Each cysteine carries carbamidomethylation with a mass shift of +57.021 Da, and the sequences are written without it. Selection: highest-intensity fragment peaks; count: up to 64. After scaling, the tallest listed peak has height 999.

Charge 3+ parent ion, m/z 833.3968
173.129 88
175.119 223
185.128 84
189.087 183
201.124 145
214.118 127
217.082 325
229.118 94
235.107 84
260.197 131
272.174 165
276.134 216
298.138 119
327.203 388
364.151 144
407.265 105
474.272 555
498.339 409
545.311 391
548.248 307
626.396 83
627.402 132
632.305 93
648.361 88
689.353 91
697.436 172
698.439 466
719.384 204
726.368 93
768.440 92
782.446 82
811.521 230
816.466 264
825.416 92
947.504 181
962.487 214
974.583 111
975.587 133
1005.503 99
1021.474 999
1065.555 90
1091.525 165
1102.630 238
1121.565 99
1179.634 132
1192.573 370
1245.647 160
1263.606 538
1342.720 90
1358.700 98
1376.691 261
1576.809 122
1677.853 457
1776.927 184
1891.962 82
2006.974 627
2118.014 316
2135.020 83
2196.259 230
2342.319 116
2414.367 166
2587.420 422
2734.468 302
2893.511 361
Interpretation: TDFQDDVTSLLATEHTAMDFLK
Confidence in the match: secure
Next best: none close
Explained intensity: 32%; Protein: PID domain-containing protein (NEMVEDRAFT_v1g205864, A7S2P5); Position in protein: 360-381; Neutral mass: 2497.169 Da; Order not shown by the fragments: T1-D2, S9-L10, T16-D19, L21-K22
What each peak is: y2 at 260.197, y3 at 407.265, y7 at 825.416, y8 at 962.487, y9 at 1091.525, y10 at 1192.573, y11 at 1263.606, y11²⁺ at 632.305, y12 at 1376.691, y14 at 1576.809, y15 at 1677.853, y16 at 1776.927, y17 at 1891.962, y18 at 2006.974, y19 at 2135.020, b2 at 217.082, b3 at 364.151, y19-NH3 at 2118.014, a2 at 189.087

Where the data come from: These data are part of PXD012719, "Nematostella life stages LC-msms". This one is from Nematostella vectensis. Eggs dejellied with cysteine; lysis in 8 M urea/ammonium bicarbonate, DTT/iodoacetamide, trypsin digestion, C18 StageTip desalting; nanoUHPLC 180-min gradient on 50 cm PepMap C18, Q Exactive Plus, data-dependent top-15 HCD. The digesting enzyme was trypsin. Note that fragments of known charge are reported as if singly charged.